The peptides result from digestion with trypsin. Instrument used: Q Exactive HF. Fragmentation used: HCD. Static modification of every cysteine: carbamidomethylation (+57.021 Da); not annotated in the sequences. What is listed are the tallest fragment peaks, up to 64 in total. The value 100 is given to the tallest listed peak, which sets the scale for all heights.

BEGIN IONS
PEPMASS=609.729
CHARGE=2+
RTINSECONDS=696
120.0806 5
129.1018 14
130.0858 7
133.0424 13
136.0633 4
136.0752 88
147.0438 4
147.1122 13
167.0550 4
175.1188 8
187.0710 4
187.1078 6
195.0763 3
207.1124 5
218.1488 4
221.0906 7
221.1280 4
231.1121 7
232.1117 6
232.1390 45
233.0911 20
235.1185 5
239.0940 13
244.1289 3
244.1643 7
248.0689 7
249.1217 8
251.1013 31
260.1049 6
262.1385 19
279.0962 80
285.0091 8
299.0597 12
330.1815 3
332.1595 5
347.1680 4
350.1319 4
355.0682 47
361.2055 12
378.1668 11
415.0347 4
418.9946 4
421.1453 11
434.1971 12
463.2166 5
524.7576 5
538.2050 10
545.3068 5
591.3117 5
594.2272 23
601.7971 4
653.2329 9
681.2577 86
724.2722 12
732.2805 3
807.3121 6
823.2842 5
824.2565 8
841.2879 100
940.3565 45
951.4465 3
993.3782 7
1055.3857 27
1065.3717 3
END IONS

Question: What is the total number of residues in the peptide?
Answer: Its length is 10 residues.

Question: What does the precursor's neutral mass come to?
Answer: M = (m/z − 1.00728) × 2 = 1217.443 Da.

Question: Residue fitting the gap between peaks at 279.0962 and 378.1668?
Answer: Peak-to-peak difference 99.0706; matches valine (V), residue mass 99.0684.

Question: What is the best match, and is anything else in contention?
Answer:
  YDVCSCSDGR (confidence 99%)

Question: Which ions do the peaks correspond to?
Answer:
| m/z | ion |
|---|---|
| 841.2879 | y7 |
| 136.0752 | imm(Y) |
| 681.2577 | y6 |
| 279.0962 | b2 |
| 940.3565 | y8 |
| 232.1390 | y2 |
| 251.1013 | a2 |
| 1055.3857 | y9 |
| 594.2272 | y5 |
| 133.0424 | imm(C(cam)) |
| 434.1971 | y4 |
| 421.1453 | y7^2 |
| 378.1668 | b3 |
| 824.2565 | y7-17 |
| 175.1188 | y1 |
| 248.0689 | CS internal |
| 260.1049 | VC internal |
| 232.1117 | VC-28 internal |
| 823.2842 | y7-18 |
| 347.1680 | y3 |